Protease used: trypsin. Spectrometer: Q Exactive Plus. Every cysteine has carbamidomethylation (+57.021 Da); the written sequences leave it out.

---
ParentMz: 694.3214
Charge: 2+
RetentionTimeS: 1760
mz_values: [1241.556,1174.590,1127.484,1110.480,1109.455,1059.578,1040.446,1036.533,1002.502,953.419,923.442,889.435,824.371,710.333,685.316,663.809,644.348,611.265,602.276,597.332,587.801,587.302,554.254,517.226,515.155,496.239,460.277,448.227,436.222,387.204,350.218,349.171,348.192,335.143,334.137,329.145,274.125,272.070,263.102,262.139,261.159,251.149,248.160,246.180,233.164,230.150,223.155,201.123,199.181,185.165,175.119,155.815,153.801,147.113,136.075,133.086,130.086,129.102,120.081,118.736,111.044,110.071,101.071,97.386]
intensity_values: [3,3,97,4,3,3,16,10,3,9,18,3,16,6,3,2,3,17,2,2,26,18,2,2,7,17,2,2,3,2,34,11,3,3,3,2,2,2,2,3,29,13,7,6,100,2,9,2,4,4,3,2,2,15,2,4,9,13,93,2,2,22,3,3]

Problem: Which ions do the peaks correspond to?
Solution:
147.11: y1 +K
262.14: y2 +D
349.17: y3 +S
496.24: y4 +F
611.27: y5 +D
710.33: y6 +V
824.37: y7 +N
953.42: y8 +E
1040.45: y9 +S
1127.48: y10 +S
261.16: b2 +FL
348.19: b3 +S
129.10: y1-H2O
130.09: y1-NH3
233.16: a2
685.32: parent-H2O++
201.12: int LS
263.10: int DF
329.15: int NVD
120.08: imm. F

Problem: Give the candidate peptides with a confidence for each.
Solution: FLSSENVDFSDK 99%
Another precursor seems to contribute: VLHITDTGIGMTK, charge 2, m/z 693.38; its peaks: y2 248.16, b3 350.22, y4 436.22, y9 923.44, y10 1036.53